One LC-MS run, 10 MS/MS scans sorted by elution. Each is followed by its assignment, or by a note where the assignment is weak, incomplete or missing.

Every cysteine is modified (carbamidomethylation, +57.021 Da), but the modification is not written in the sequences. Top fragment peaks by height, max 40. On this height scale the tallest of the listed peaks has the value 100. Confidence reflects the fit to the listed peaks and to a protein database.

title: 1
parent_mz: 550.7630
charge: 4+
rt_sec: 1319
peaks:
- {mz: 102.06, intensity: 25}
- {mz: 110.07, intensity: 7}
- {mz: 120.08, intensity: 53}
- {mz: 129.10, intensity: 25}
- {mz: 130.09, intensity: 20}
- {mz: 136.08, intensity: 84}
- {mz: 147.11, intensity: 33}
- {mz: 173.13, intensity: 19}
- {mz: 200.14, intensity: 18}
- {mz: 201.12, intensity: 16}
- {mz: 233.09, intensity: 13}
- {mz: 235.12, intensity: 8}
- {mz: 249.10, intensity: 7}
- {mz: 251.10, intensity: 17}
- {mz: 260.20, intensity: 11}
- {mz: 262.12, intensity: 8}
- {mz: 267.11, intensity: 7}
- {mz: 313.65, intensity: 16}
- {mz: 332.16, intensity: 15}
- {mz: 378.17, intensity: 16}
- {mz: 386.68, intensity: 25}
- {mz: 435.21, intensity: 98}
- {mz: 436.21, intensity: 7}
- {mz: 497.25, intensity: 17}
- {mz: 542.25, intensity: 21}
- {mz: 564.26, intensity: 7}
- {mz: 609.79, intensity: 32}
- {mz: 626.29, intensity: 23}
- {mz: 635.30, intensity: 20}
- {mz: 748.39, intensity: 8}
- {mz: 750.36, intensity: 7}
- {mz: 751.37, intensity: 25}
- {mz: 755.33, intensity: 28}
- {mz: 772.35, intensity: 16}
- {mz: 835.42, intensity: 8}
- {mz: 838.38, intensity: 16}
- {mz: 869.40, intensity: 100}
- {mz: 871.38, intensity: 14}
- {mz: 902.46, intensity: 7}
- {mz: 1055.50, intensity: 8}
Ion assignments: 869.40 -> y8, 435.21 -> y8(2+), 136.08 -> immonium Y, 147.11 -> y1, 609.79 -> y11(2+), 755.33 -> b6, 102.06 -> immonium E, 386.68 -> y7(2+), 129.10 -> y1-18, 626.29 -> b5, 130.09 -> y1-17, 635.30 -> y6, 251.10 -> int(YS), 497.25 -> b4, 378.17 -> b6(2+), 313.65 -> b5(2+), 772.35 -> y7, 233.09 -> int(YS-18), 235.12 -> int(PH), 1055.50 -> y10, 110.07 -> immonium H, 564.26 -> b9-18(2+)
Best hit: PRNEEENIYSVPHDSTQGK
Reliability: very strong
Protein's organism: Homo sapiens
Neutral mass: 2199.023 Da
Order not shown by the fragments: P1-E4, N7-I8, S10-V11, D14-G18

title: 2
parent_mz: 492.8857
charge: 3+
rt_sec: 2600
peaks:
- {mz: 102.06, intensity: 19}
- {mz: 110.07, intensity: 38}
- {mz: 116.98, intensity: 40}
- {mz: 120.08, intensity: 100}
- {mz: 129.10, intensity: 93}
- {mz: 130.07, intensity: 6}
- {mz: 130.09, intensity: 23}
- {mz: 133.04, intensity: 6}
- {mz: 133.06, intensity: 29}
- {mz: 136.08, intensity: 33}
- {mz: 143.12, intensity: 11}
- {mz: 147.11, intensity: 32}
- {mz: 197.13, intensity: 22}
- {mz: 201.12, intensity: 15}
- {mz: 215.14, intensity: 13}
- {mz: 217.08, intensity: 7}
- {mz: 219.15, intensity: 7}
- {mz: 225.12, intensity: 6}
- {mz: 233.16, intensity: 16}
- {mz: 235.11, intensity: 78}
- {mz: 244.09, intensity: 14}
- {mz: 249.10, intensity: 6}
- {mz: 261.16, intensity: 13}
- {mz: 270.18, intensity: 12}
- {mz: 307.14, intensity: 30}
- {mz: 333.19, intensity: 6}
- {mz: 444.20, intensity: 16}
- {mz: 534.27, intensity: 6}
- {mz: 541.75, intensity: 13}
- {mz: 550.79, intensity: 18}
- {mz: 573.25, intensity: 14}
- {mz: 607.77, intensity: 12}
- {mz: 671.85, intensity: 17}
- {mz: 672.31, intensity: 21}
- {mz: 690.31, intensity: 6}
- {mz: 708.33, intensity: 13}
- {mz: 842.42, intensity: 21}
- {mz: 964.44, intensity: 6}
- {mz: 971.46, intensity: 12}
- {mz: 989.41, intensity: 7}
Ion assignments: 120.08 -> immonium F, 129.10 -> y1-18, 235.11 -> a2, 110.07 -> immonium H, 147.11 -> y1, 307.14 -> y2, 130.09 -> y1-17, 842.42 -> y7, 672.31 -> y5, 102.06 -> immonium E, 444.20 -> y3, 573.25 -> y4, 244.09 -> int(DQ), 541.75 -> y9-17(2+), 607.77 -> y10(2+), 270.18 -> int(GLV), 971.46 -> y8, 133.04 -> immonium C(cam)
Best hit: N(deam)FDQEGLVEHCK
Reliability: strong
Protein's organism: Homo sapiens
Neutral mass: 1475.635 Da
Order not shown by the fragments: N1-F2, D3-Q4, G6-L7

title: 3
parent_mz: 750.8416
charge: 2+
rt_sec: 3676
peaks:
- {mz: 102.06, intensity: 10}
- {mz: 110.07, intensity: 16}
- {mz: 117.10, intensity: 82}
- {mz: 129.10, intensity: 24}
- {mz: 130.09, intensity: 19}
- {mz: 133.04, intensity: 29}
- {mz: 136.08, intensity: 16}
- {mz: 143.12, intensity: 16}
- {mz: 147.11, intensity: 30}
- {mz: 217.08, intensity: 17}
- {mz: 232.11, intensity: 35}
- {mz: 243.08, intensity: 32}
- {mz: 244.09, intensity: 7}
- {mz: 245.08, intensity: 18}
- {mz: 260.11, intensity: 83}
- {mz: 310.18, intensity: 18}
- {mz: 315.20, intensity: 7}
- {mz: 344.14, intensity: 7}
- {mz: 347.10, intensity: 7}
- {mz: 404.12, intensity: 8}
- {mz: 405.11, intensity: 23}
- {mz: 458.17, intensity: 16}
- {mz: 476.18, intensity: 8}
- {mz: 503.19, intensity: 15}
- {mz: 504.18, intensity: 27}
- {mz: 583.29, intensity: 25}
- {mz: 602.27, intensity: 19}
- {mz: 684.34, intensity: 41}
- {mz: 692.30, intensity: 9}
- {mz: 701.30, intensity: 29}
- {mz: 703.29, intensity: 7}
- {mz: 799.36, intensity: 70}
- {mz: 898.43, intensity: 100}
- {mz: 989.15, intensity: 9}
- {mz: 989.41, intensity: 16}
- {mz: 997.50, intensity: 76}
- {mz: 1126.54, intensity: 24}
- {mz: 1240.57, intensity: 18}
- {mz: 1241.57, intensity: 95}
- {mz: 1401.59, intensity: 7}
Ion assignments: 898.43 -> y7, 1241.57 -> y10, 260.11 -> b2, 997.50 -> y8, 799.36 -> y6, 684.34 -> y5, 232.11 -> a2, 147.11 -> y1, 701.30 -> y11(2+), 133.04 -> immonium C(cam), 504.18 -> b4, 583.29 -> y4, 1126.54 -> y9, 129.10 -> y1-18, 405.11 -> int(CN(deam)E), 130.09 -> y1-17, 310.18 -> y2, 245.08 -> int(N(deam)E), 217.08 -> int(DT), 136.08 -> immonium Y, 102.06 -> immonium E, 692.30 -> y11-18(2+), 476.18 -> a4, 344.14 -> int(N(deam)EV), 1401.59 -> y11
Best hit: VCN(deam)EVVDTCLYK
Reliability: very strong
Protein's organism: Homo sapiens
Neutral mass: 1499.669 Da
Order not shown by the fragments: C9-L10

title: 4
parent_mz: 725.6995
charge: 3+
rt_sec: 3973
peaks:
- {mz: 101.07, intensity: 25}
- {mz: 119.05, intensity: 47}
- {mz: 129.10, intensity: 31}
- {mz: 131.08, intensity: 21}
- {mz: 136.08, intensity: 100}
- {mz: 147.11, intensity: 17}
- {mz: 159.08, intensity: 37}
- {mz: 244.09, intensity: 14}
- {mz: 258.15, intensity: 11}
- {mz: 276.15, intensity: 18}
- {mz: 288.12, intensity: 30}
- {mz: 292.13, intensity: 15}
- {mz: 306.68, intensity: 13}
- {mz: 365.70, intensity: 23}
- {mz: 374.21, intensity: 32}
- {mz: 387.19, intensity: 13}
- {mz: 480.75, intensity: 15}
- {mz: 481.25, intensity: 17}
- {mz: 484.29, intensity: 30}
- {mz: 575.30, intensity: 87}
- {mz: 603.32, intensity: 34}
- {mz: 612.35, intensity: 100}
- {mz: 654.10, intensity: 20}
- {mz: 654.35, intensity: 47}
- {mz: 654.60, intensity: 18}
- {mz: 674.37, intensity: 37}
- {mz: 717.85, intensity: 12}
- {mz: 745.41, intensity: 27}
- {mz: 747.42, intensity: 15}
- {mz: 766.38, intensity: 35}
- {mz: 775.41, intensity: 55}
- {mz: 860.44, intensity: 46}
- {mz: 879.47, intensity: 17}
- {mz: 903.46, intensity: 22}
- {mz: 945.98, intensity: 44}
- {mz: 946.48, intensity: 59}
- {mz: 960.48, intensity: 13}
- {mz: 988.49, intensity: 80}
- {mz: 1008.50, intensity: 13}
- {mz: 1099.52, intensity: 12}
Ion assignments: 136.08 -> immonium Y, 575.30 -> y5, 988.49 -> y10, 946.48 -> y17(2+) iso1, 860.44 -> y8, 945.98 -> y17(2+), 674.37 -> y6, 129.10 -> y1-18, 484.29 -> int(VRID), 745.41 -> y7, 101.07 -> immonium Q, 276.15 -> y2, 879.47 -> b7-17, 147.11 -> y1, 244.09 -> int(GAD), 387.19 -> y3-18, 1099.52 -> y11-17, 258.15 -> y2-18
Best hit: (ac)-NKVRIDQYQGADAVGLEEK
Reliability: strong
Protein's organism: Homo sapiens
Neutral mass: 2174.077 Da
Order not shown by the fragments: N1-K2, V3-Q9, G10-A11, G15-E17

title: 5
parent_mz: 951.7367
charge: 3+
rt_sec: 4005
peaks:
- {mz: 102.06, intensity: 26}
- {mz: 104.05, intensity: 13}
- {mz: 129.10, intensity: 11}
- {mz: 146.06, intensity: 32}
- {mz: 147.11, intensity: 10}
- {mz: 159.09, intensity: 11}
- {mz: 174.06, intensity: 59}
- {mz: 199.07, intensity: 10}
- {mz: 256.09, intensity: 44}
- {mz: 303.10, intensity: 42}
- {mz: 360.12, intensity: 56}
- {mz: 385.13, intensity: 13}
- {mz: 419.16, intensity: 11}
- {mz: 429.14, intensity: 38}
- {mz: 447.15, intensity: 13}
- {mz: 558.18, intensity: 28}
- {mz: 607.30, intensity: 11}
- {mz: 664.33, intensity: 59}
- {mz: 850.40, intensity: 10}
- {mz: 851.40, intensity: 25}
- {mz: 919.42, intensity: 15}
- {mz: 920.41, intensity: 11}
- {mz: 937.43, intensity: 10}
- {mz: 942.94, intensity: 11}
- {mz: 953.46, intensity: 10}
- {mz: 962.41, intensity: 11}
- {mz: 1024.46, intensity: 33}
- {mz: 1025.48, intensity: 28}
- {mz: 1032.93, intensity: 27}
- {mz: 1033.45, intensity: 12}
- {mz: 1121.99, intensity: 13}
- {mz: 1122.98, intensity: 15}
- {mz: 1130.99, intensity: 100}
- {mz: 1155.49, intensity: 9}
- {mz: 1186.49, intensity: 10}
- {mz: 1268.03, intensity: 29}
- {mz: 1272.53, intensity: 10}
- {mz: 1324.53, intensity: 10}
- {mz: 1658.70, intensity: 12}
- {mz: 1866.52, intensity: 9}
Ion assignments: 1130.99 -> y22(2+), 664.33 -> y7, 256.09 -> b2-64, 1024.46 -> y10, 1032.93 -> y20(2+), 102.06 -> immonium E, 919.42 -> y9-18, 1121.99 -> y22-18(2+), 104.05 -> immonium M, 920.41 -> y9-17, 159.09 -> immonium W, 607.30 -> y6, 129.10 -> y1-18, 937.43 -> y9, 850.40 -> y8, 147.11 -> y1
Best hit: (carb)-M(ox)EGSEPVAAHQGEEASCSSWGTGSTNK
Reliability: strong
Protein's organism: Homo sapiens
Neutral mass: 2852.188 Da
Order not shown by the fragments: M1-E5, P6-V7, A8-C17, T22-N26

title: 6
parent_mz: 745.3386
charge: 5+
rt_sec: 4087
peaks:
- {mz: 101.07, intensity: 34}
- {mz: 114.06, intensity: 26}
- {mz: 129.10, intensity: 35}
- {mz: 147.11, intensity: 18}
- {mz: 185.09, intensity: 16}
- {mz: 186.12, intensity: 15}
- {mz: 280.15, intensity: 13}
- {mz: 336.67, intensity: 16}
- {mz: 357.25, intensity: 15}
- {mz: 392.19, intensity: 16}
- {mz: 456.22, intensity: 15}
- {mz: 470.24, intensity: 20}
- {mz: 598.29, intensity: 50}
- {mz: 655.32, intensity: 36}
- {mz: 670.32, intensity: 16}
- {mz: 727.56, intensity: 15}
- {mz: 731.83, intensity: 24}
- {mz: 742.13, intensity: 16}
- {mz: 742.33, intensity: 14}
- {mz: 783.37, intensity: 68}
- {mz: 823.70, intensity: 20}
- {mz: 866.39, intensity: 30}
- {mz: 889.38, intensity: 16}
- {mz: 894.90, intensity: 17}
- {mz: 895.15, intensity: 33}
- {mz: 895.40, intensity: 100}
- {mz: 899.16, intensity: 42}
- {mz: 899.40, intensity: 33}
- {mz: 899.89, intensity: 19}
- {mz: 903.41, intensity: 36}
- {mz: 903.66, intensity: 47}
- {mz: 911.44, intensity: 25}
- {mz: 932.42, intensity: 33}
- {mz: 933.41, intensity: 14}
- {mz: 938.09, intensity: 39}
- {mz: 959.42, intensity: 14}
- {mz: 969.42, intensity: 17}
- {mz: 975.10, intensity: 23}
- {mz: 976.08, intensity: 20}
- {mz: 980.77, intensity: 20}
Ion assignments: 895.40 -> y23(3+), 783.37 -> b8, 598.29 -> b6, 938.09 -> y24(3+), 655.32 -> b7, 129.10 -> y1-18, 101.07 -> immonium Q, 866.39 -> y22(3+), 114.06 -> b1, 911.44 -> b9, 470.24 -> b4, 823.70 -> y21(3+), 980.77 -> y25(3+), 147.11 -> y1, 392.19 -> b8(2+), 185.09 -> b2, 456.22 -> b9(2+), 186.12 -> int(GK)
Best hit: (ac)-AAERGAGQQQSQEMMEVDRRVESEESGDEEGKK
Reliability: strong
Protein's organism: Homo sapiens
Neutral mass: 3721.657 Da
Order not shown by the fragments: E3-R4, G5-A6, E13-K32

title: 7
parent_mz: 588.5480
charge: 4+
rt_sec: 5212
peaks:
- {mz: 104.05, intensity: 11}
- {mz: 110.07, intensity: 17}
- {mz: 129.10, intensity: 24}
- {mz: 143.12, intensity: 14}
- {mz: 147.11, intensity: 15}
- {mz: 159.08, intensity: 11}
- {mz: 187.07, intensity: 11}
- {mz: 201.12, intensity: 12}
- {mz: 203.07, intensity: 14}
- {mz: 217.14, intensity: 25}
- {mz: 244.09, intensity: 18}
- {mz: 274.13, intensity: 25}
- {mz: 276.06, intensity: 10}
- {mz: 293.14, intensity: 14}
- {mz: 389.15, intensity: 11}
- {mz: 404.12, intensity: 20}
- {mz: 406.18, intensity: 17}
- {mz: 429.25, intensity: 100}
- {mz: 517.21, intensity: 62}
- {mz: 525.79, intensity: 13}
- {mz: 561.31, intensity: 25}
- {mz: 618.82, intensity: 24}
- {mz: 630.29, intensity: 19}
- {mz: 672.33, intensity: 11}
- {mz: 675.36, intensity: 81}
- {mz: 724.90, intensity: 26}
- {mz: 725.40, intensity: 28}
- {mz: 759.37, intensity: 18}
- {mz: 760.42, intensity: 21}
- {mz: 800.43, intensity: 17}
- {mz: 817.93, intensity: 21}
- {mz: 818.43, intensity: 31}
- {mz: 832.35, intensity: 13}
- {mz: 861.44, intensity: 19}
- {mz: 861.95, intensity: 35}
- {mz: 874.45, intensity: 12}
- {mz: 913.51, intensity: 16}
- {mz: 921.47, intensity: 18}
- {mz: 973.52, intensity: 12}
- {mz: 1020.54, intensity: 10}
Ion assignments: 429.25 -> y4, 675.36 -> y12(2+), 517.21 -> b4, 861.95 -> y16(2+) iso1, 818.43 -> y15(2+) iso1, 725.40 -> y13(2+) iso1, 724.90 -> y13(2+), 561.31 -> y10(2+), 129.10 -> y1-18, 618.82 -> y11(2+), 760.42 -> y14(2+), 817.93 -> y15(2+), 404.12 -> int(CDQ), 630.29 -> b5, 861.44 -> y16(2+), 244.09 -> int(DQ), 110.07 -> immonium H, 800.43 -> y7, 913.51 -> y8, 147.11 -> y1, 203.07 -> int(SD), 525.79 -> y9(2+), 832.35 -> b7, 201.12 -> y2-17, 159.08 -> int(DA-28), 672.33 -> y6, 389.15 -> b3, 187.07 -> int(DA), 276.06 -> int(CD)
Best hit: ICDQISDAVLDAHLKQDPNAK
Reliability: very strong
Protein's organism: Homo sapiens
Neutral mass: 2350.163 Da
Order not shown by the fragments: I1-D3, Q16-D17, P18-A20

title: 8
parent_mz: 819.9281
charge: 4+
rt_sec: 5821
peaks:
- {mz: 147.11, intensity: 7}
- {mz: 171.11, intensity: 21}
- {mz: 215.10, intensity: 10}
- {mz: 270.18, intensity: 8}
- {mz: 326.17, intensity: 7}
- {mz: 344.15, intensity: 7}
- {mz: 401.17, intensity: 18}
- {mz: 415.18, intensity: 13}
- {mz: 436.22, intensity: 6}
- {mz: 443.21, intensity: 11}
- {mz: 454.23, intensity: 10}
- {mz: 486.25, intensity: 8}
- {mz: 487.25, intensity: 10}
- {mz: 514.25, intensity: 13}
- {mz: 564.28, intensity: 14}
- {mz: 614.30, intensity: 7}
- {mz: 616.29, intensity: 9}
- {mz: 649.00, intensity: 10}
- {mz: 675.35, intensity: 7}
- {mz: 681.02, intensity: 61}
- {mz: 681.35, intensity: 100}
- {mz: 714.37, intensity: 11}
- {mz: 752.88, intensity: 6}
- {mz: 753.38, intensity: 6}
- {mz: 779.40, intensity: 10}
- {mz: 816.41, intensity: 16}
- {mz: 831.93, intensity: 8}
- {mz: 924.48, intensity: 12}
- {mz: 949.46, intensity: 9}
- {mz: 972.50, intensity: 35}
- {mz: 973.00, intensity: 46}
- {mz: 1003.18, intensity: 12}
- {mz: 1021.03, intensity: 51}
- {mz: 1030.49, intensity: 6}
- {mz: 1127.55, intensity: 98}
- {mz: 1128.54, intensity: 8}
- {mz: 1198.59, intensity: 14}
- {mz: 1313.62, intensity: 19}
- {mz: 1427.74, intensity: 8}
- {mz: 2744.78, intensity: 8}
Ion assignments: 681.35 -> y20(3+) iso1, 681.02 -> y20(3+), 1021.03 -> y20(2+), 973.00 -> y19(2+) iso1, 972.50 -> y19(2+), 171.11 -> b2, 401.17 -> int(DSTP), 514.25 -> int(PLDST), 1003.18 -> y30(3+), 714.37 -> y13(2+), 454.23 -> int(PTGPT), 1427.74 -> y13, 270.18 -> b3, 147.11 -> y1, 326.17 -> int(PLD)
Best hit: VAVPTGPTPLDSTPPGGAPHPLTGQEEARAVEK
Reliability: weak
Neutral mass: 3275.683 Da

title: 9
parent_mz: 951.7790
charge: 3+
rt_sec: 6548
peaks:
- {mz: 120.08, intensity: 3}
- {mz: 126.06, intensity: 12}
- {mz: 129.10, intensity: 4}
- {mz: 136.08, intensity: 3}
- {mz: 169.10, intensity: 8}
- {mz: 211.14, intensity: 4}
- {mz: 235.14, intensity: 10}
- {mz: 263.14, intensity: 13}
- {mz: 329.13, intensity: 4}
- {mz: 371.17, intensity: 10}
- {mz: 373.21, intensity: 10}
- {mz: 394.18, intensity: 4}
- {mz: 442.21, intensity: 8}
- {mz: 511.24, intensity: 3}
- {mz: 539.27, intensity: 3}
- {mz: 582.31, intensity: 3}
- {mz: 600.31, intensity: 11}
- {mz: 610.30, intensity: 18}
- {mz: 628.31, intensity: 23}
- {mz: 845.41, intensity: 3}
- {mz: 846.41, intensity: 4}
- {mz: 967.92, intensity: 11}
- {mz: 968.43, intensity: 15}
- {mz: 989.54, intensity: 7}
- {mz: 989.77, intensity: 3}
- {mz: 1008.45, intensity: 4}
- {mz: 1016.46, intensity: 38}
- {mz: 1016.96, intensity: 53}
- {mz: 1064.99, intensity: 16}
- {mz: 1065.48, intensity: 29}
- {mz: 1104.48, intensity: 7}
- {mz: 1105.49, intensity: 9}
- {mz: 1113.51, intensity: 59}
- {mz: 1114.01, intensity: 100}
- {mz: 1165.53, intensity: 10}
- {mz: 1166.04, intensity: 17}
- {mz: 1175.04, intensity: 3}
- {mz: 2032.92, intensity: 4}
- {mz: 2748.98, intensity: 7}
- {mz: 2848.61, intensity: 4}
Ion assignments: 1114.01 -> y22(2+) iso1, 1113.51 -> y22(2+), 1016.96 -> y20(2+) iso1, 1016.46 -> y20(2+), 628.31 -> b6, 610.30 -> b6-18, 1064.99 -> y21(2+), 968.43 -> y19(2+) iso1, 600.31 -> a6, 967.92 -> y19(2+), 371.17 -> int(PLC), 442.21 -> b4, 169.10 -> b2, 1104.48 -> y11, 129.10 -> y1-18, 511.24 -> b5-18, 120.08 -> immonium F, 845.41 -> y8
Best hit: APLCSVPPPPPSAFAEMGSDHTQSSASK
Reliability: strong
Protein's organism: Homo sapiens
Neutral mass: 2852.315 Da
Order not shown by the fragments: A1-P2, L3-C4, S5-V6, P10-M17, G18-D20, H21-K28

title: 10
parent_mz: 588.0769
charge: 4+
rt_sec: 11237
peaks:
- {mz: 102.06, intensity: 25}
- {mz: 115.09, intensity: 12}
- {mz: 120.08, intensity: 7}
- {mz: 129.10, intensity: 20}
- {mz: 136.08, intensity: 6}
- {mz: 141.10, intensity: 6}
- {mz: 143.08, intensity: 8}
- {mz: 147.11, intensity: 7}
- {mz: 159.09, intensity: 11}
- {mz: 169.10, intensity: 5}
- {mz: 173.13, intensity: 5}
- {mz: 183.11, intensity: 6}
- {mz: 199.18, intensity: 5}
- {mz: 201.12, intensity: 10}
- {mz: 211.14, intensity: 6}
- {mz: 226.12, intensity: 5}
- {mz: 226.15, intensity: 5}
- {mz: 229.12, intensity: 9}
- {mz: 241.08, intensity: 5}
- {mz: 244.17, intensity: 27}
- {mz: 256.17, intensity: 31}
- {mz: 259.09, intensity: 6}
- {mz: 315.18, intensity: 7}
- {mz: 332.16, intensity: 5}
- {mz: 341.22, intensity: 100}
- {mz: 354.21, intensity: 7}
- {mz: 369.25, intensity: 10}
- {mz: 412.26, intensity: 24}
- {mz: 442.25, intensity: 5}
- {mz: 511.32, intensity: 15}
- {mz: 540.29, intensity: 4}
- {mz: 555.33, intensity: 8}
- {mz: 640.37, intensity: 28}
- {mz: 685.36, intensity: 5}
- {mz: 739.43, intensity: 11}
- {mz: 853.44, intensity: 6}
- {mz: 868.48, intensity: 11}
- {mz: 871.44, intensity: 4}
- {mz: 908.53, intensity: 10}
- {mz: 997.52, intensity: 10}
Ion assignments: 341.22 -> y3, 256.17 -> b3, 640.37 -> y6, 244.17 -> y2, 102.06 -> immonium E, 412.26 -> y4, 129.10 -> y1-18, 511.32 -> y5, 115.09 -> a2, 159.09 -> immonium W, 868.48 -> y8, 739.43 -> y7, 369.25 -> b4, 201.12 -> int(SI), 908.53 -> b9, 997.52 -> y9, 229.12 -> int(EV), 143.08 -> b2, 555.33 -> b5, 120.08 -> immonium F, 147.11 -> y1, 315.18 -> int(WK), 354.21 -> int(KPGA), 259.09 -> int(EE), 183.11 -> int(SI-18), 141.10 -> int(AP-28), 169.10 -> int(AP), 332.16 -> int(PFS), 226.12 -> int(PGA), 241.08 -> int(EE-18), 226.15 -> y2-18, 173.13 -> int(SI-28)
Best hit: AAILWKPGAPFSIEEVEVAPPK
Reliability: very strong
Protein's organism: Homo sapiens
Neutral mass: 2348.278 Da
Order not shown by the fragments: K6-A9, P10-I13

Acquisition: Sample source (organism): Homo sapiens. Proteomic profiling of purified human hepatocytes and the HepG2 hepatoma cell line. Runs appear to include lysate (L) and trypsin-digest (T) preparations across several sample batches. Recorded for this sample: method: Q Exactive, LC-MS/MS. The proteins were cleaved with trypsin. Fragment ions were generated by HCD.